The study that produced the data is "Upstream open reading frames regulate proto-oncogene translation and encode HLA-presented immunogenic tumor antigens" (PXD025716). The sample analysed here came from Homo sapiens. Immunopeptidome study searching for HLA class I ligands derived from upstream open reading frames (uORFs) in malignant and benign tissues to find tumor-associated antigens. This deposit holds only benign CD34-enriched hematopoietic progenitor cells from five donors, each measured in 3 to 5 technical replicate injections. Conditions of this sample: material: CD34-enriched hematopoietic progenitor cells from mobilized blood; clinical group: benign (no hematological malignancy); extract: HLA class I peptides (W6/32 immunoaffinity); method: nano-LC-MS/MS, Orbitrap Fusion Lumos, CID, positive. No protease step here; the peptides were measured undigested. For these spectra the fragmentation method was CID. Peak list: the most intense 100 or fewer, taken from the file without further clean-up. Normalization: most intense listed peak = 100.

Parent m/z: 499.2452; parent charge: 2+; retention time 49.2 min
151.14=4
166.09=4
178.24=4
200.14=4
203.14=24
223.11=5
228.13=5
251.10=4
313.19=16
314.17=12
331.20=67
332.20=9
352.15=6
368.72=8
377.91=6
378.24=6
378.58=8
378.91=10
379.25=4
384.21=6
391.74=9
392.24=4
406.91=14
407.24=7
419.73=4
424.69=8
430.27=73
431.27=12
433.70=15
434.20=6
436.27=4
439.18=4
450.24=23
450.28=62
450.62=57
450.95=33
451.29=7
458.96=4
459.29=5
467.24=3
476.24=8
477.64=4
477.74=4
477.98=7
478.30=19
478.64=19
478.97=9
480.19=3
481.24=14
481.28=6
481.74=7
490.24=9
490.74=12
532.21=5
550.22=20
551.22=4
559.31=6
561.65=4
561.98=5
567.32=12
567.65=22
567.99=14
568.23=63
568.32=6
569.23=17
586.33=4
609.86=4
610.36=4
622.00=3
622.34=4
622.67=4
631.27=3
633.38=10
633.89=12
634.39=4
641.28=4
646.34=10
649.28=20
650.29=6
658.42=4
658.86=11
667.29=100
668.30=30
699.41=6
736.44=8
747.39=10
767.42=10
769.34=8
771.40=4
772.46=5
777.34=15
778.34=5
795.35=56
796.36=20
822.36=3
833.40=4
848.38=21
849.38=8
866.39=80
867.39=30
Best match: SYTSEVQAI
Estimated probability: 0.99
Modifications: none | Molecular formula: C43H68N10O17 | Mass error: -0.5 ppm | Intensity explained: 55% | Bonds covered: 7 of 8 | Protein's organism: Homo sapiens
Fragment assignments: 200.14 = int VQ-28 | 203.14 = y2 | 223.11 = a2 | 228.13 = int VQ | 251.10 = b2 | 313.19 = y3-18 | 314.17 = y3-17 | 331.20 = y3 | 332.20 = y3 iso1 | 352.15 = b3 | 430.27 = y4 | 431.27 = y4 iso1 | 439.18 = b4 | 490.24 = prec-18^2+ | 550.22 = b5-18 | 551.22 = b5-18 iso1 | 559.31 = y5 | 568.23 = b5 | 569.23 = b5 iso1 | 646.34 = y6 | 649.28 = b6-18 | 650.29 = b6-18 iso1 | 667.29 = b6 | 668.30 = b6 iso1 | 747.39 = y7 | 777.34 = b7-18 | 778.34 = b7-18 iso1 | 795.35 = b7 | 796.36 = b7 iso1 | 848.38 = b8-18 | 849.38 = b8-18 iso1 | 866.39 = b8 | 867.39 = b8 iso1